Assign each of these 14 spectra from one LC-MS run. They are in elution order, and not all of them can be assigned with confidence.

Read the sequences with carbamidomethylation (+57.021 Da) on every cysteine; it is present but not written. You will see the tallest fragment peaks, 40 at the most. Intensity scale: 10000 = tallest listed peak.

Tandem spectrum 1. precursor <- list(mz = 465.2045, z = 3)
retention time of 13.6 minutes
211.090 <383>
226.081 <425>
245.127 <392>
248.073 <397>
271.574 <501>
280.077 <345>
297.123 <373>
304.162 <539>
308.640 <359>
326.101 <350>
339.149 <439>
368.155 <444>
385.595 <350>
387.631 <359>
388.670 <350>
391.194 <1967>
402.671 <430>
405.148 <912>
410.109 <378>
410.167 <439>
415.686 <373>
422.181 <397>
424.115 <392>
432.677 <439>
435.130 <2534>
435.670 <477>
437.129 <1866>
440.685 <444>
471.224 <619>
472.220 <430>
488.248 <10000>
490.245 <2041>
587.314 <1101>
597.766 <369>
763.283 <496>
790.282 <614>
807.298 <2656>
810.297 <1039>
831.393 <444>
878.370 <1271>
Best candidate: unassigned

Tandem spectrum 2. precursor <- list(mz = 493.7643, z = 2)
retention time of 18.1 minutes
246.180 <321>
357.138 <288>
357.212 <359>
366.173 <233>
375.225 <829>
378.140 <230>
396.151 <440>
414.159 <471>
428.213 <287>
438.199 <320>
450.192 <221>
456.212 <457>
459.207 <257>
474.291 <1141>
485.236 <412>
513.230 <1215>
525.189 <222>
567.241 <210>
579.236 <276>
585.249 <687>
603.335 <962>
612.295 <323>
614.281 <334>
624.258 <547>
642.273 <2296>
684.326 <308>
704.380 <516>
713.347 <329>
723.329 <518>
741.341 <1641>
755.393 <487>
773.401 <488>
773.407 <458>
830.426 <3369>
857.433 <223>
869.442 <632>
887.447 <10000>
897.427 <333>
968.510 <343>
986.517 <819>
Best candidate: unassigned

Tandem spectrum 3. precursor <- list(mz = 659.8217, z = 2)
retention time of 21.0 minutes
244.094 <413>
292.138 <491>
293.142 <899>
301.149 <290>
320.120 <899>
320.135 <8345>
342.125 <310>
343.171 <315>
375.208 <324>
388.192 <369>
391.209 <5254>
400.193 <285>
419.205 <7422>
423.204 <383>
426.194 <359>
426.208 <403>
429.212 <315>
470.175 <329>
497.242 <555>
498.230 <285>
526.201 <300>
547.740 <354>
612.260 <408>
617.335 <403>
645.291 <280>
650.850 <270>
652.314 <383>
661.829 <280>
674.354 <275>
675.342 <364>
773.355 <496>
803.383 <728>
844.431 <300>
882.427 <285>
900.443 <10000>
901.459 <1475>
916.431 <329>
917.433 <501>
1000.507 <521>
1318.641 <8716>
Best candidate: unknown

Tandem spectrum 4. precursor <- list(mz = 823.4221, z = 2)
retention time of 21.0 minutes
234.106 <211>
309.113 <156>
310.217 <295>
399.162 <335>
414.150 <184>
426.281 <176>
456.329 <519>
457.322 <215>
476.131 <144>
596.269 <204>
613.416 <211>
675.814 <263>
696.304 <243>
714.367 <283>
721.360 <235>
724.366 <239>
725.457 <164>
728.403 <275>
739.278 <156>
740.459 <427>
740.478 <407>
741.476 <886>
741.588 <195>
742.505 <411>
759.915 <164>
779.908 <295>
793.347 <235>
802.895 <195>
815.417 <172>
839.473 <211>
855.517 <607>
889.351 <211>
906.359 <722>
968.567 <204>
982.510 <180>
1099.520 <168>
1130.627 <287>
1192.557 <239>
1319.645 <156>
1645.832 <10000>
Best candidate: no reliable match

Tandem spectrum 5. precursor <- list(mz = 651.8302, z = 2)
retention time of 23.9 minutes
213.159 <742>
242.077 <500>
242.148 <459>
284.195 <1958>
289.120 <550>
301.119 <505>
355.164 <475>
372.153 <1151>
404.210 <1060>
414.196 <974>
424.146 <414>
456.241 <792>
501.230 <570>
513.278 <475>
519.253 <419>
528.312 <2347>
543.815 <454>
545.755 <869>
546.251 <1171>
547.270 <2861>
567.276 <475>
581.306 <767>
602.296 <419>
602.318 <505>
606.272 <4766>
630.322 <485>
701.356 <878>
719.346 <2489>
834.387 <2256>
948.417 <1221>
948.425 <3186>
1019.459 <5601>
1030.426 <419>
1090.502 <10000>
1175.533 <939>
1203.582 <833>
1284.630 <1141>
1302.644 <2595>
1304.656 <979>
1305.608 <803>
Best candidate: unknown

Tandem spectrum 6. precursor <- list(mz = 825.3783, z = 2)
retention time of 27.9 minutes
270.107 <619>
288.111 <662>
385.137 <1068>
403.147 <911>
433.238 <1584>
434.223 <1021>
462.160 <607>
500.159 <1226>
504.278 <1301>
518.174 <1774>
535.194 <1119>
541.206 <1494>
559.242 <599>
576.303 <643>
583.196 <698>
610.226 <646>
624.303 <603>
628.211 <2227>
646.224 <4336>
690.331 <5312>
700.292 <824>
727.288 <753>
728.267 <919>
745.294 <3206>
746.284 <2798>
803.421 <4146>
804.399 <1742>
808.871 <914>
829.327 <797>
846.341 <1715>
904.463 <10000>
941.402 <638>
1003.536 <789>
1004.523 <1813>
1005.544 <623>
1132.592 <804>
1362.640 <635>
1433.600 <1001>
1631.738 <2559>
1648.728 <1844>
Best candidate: unidentified

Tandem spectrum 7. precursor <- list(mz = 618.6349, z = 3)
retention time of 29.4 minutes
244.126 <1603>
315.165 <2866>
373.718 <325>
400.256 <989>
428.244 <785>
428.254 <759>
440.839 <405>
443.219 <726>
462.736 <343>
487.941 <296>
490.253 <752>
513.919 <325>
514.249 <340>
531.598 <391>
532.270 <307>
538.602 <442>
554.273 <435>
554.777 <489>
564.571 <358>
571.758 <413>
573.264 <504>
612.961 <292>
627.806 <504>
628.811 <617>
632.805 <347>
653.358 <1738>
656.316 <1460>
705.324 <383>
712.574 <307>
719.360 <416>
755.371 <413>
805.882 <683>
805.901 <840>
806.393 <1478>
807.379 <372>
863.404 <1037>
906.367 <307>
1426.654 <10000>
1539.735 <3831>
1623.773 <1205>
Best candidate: unidentified

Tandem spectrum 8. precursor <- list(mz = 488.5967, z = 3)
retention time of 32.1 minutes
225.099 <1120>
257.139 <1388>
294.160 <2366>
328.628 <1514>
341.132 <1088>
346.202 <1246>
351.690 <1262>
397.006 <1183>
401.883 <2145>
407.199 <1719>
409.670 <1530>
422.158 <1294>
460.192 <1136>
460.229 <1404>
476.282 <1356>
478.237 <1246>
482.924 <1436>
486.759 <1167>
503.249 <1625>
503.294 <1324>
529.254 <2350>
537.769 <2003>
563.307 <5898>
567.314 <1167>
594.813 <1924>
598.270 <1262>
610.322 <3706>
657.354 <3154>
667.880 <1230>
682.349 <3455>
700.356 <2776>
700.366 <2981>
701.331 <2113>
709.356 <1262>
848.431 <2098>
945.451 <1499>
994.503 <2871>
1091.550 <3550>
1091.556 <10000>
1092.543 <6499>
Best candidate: no confident match

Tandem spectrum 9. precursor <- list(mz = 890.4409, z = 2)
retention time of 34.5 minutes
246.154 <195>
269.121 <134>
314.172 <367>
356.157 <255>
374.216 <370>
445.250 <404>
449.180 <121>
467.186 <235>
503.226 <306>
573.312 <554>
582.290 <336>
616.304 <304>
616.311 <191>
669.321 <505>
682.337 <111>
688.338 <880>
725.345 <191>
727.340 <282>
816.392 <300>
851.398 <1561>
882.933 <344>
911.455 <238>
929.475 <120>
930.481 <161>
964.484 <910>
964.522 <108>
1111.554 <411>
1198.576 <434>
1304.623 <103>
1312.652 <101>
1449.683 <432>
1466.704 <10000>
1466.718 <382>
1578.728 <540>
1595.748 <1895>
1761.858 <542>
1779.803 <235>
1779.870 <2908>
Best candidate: no confident match

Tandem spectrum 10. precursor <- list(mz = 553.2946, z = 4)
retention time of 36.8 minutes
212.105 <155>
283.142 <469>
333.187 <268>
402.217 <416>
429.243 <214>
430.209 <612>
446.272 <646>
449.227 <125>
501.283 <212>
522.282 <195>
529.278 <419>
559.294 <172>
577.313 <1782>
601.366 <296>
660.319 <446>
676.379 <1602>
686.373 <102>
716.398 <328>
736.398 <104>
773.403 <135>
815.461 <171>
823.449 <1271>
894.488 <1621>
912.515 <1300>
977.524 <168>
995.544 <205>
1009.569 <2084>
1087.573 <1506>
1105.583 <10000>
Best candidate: none found

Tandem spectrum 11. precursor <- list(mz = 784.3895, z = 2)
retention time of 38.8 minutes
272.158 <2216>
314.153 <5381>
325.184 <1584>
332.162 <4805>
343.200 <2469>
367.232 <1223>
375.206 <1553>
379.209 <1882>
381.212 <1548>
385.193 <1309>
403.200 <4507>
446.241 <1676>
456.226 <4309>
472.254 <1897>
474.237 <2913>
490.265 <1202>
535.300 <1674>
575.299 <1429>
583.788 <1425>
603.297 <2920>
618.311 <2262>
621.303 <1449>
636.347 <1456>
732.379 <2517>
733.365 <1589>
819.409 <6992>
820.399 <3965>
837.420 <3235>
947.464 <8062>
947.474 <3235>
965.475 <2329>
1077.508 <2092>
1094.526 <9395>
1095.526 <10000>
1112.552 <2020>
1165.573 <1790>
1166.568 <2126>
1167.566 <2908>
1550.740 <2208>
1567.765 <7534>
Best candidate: no peptide assigned

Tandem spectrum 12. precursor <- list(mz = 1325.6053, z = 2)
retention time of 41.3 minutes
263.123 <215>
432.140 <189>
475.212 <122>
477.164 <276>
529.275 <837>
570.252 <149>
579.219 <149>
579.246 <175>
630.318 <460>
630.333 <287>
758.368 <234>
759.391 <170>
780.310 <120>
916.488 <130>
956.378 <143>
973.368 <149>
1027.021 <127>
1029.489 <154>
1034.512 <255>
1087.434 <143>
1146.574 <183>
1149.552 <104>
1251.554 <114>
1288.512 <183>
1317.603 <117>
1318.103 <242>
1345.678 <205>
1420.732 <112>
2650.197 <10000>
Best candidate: no reliable match

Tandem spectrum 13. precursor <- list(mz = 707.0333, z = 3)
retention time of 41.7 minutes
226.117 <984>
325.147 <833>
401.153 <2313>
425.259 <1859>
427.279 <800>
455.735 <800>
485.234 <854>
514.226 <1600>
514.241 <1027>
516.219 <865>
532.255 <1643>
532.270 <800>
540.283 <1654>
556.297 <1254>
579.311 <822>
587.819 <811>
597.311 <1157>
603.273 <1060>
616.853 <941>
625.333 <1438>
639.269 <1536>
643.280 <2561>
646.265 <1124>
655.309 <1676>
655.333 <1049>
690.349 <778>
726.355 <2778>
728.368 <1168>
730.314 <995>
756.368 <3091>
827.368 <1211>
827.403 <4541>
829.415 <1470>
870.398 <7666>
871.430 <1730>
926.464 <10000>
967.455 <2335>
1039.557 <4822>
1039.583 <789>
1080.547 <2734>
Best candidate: AVHGDSSGVRGAVWLWPPEV
Est. probability: 35%
Labelled peaks: 926.464 -> y7+; 597.311 -> b13++; 690.349 -> b14++

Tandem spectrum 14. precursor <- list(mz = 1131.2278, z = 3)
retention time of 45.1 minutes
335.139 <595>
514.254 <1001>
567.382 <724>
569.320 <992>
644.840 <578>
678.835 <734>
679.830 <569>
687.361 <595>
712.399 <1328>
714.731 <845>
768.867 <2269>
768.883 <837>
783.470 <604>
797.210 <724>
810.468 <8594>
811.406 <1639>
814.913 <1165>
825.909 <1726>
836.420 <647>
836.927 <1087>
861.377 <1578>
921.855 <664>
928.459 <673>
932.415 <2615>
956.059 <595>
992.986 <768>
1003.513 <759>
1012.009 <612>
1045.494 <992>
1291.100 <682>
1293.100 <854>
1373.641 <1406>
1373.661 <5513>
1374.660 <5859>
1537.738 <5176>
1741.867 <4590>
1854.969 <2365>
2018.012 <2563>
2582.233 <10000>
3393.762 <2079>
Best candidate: no confident match

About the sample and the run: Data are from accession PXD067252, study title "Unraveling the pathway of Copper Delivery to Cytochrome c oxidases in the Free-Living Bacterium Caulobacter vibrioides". The sample is from Caulobacter vibrioides NA1000. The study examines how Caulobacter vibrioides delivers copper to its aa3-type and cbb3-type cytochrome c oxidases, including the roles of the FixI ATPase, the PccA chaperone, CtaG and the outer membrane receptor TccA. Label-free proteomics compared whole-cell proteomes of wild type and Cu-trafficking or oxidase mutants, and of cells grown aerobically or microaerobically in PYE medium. The peptides come from proteins digested with trypsin. Acquisition instrument: timsTOF Pro.